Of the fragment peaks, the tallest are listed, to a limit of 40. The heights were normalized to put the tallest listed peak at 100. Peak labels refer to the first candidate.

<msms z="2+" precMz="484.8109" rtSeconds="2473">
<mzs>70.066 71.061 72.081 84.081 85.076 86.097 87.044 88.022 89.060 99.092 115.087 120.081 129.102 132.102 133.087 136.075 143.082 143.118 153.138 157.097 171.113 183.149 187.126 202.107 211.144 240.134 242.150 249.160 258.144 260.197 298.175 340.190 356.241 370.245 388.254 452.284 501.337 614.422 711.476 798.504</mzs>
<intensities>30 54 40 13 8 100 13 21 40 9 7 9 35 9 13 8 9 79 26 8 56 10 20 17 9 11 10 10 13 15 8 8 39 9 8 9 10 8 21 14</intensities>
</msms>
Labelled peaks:
mz,ion
86.10,L/I immonium
143.12,a2
171.11,b2
356.24,y6++
70.07,P immonium
711.48,y6
260.20,y2
798.50,y7
258.14,b3
84.08,K-NH3 immonium
240.13,b3-H2O
183.15,int(PL-CO)
242.15,int(LQ)
501.34,y4
211.14,int(PL)
370.25,y3-H2O
452.28,int(PLLQ)
132.10,y1
614.42,y5
298.18,int(LSP)
388.25,y3
Possible sequences:
#1 GLSPLLQKI (prob. 99%)
Modifications: none; Theoretical neutral mass: 967.6066 Da; Precursor mass error: +0.6 ppm; Share of listed intensity explained: 57%; Measured neutral mass: 967.607 Da; Order not fixed by the main ion series: G1-L2

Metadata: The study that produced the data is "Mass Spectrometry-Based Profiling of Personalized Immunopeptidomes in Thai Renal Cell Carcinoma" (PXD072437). Organism of origin: Homo sapiens. Proteolytic digestion was not part of the sample preparation. The mass spectrometer was Q Exactive HF.